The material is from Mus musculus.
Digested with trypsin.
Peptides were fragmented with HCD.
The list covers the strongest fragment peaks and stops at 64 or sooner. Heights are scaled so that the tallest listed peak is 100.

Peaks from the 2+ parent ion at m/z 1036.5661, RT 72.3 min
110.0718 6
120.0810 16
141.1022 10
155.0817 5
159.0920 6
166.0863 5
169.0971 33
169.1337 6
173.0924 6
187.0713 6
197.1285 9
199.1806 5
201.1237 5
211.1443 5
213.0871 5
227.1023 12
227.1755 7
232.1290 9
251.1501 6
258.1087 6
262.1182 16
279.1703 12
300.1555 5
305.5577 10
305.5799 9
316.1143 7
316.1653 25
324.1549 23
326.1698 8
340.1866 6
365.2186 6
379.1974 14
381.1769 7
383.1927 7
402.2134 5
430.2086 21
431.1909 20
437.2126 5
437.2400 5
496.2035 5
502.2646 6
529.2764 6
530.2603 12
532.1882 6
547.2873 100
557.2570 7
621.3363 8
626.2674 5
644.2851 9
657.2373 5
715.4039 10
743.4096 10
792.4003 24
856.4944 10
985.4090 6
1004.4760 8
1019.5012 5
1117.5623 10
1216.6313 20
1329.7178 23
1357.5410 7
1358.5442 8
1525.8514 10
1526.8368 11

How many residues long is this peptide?
Number of residues: 20.

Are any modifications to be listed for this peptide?
No modification to report.

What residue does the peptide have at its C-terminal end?
V (valine).

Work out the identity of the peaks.
232.1290 -> y2 +NV; 379.1974 -> y3 +F; 547.2873 -> y5 +PA; 743.4096 -> y7 +PV; 856.4944 -> y8 +L; 251.1501 -> b2 +HI; 437.2126 -> b4 +AD; 621.3363 -> b6 +LA; 792.4003 -> b8 +GN; 1004.4760 -> b10 +PD; 1117.5623 -> b11 +L; 1216.6313 -> b12 +V; 1329.7178 -> b13 +L; 530.2603 -> y5-NH3; 141.1022 -> int(PA-CO); 169.0971 -> int(PA); 169.1337 -> int(PV-CO); 187.0713 -> int(AD); 197.1285 -> int(PV); 211.1443 -> int(LP); 213.0871 -> int(PD); 262.1182 -> int(FN); 300.1555 -> int(IAD); 316.1653 -> int(PAF); 326.1698 -> int(PDL); 365.2186 -> int(PVPA); 430.2086 -> int(PAFN); 110.0718 -> imm. H; 120.0810 -> imm. F

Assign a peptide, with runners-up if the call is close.
HIADLAGNPDLVLPVPAFNV (99%)

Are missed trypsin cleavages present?
No site was missed.

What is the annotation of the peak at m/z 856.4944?
The identity of the m/z 856.4944 peak is y8: the last 8 residues (LPVPAFNV), charge 1+.

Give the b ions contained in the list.
b2, b4, b6, b8, b10, b11, b12 and b13.

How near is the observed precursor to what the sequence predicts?
Against the calculated m/z of 1036.5624, the error is +3.6 ppm.